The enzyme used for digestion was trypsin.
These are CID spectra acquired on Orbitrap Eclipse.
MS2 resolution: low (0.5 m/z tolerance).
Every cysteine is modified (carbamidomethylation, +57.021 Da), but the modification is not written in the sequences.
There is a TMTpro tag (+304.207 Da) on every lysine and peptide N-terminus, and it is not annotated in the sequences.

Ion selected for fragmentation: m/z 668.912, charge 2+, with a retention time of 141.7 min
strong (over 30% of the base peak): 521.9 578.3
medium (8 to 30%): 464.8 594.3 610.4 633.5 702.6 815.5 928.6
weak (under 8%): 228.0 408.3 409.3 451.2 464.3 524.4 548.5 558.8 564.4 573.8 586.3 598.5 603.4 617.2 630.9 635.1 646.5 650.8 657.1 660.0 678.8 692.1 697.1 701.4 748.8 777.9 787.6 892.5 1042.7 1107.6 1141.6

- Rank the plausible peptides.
  VANILINLY - 0.99

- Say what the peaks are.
  409.3: y3 | 660.0: prec-H2O^2 | 702.6: b4 | 787.6: a5 | 815.5: b5 | 928.6: b6 | 1042.7: b7

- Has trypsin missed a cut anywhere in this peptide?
  None were missed.

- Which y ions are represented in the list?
  y3.

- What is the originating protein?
  Complex I assembly factor ACAD9, mitochondrial (Acad9, Q8JZN5), residues 537 to 545.

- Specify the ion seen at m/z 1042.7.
  For m/z 1042.7, the assignment is b7: the first 7 residues (VANILIN), charge 1+.